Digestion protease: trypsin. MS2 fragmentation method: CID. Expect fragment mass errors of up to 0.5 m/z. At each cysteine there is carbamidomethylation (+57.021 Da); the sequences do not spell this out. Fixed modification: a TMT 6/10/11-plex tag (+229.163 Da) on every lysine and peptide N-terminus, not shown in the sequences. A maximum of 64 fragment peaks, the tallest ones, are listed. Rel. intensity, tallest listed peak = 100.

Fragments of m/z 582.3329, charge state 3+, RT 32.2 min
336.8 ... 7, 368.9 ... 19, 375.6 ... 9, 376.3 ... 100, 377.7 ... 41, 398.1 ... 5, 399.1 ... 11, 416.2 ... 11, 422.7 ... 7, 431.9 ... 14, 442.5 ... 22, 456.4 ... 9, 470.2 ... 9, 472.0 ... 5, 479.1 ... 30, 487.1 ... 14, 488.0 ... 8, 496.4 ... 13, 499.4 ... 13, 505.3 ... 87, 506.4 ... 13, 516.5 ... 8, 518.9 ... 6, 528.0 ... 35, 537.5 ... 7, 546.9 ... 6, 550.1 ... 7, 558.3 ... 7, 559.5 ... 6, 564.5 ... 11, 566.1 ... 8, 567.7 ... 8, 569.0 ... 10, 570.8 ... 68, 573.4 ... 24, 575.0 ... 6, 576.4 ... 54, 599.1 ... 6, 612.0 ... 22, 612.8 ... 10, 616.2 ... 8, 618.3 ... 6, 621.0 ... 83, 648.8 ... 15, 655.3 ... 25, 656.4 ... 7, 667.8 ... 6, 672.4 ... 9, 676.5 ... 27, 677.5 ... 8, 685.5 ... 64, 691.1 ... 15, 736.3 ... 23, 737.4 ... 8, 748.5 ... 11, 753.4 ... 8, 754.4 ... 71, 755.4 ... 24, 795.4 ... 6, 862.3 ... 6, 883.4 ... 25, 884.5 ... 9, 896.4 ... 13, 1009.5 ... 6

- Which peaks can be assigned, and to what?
  376.3 y1, 377.7 b5++, 431.9 y6++, 442.5 b6++, 456.4 b2, 487.1 y2-H2O or y7-H2O++, 496.4 y7++, 499.4 b7++, 505.3 y2, 506.4 y2 isotope, 528.0 b8++, 558.3 y3-H2O, 621.0 b10++, 655.3 b4, 656.4 b4 isotope, 676.5 b11-H2O++, 685.5 b11++, 691.1 y4, 736.3 b5-H2O, 748.5 y5, 754.4 b5, 755.4 b5 isotope, 862.3 y6, 883.4 b6, 884.5 b6 isotope

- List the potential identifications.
  LLQAVENGDAEK, 0.99

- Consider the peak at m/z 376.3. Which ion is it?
  The identity of the m/z 376.3 peak is y1: the last residue (K), charge 1+.